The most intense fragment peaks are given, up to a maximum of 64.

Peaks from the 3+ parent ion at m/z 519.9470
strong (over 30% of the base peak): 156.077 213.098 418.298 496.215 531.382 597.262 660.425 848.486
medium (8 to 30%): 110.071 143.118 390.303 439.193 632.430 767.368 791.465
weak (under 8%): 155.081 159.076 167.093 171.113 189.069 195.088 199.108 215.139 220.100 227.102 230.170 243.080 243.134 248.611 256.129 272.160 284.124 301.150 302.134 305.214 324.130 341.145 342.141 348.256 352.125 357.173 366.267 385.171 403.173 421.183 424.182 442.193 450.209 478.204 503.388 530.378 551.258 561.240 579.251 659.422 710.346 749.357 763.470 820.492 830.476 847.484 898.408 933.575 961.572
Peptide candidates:
1. [TMTpro]-ILEMGITGPEGH	0.99
Modified residues: a TMTpro tag on the N-terminus
Chemical formula: C62[13C]7H113N15[15N]2O21S
Theoretical neutral mass: 1556.8193 Da
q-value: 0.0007
Protein: Dihydropyrimidinase-related protein 1 (Crmp1, Q62950)
Position in protein: 212-223
Taxon: Rattus norvegicus
Neutral mass: 1556.819 Da
Peptide ends: one end was not made by the enzyme
Residues whose order the peaks leave open: none
Annotated peaks: {"Imm-H": 110.071, "internal-GI-CO": 143.118, "internal-GP": 155.081, "y1": 156.077, "internal-TG": 159.076, "internal-GI": 171.113, "internal-MG": 189.069, "y2-H2O": 195.088, "internal-PE-CO": 199.108, "y2": 213.098, "internal-IT": 215.139, "y4++": 220.100, "internal-PE": 227.102, "internal-LE": 243.134, "y5++": 248.611, "internal-TGP": 256.129, "internal-GIT": 272.160, "internal-GPE": 284.124, "intact tag": 305.214, "y3-H2O": 324.130, "internal-GPEG": 341.145, "y3": 342.141, "internal-TGPE": 385.171, "a1": 390.303, "b1": 418.298, "y4-H2O": 421.183, "y4": 439.193, "y5-H2O": 478.204, "y5": 496.215, "a2": 503.388, "b2": 531.382, "y6-H2O": 579.251, "y6": 597.262, "a3": 632.430, "b3": 660.425, "y7": 710.346, "y8-H2O": 749.357, "a4": 763.470, "y8": 767.368, "b4": 791.465, "a5": 820.492, "b5-H2O": 830.476, "b5": 848.486, "y9": 898.408, "a6": 933.575, "b6": 961.572}

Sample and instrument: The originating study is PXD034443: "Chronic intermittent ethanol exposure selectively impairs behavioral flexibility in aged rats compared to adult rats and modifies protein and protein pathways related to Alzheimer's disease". Organism(s): Rattus norvegicus. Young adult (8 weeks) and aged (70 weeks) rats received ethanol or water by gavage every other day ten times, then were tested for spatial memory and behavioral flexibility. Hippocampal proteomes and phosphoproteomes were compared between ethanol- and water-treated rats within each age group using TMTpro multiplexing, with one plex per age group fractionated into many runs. Conditions of this sample: material: hippocampus; time: aged (70 weeks old at start); tmt mix: ethanol gavage and water gavage rats; fraction: 2. Enzyme: trypsin. Analysis was carried out on Q Exactive HF.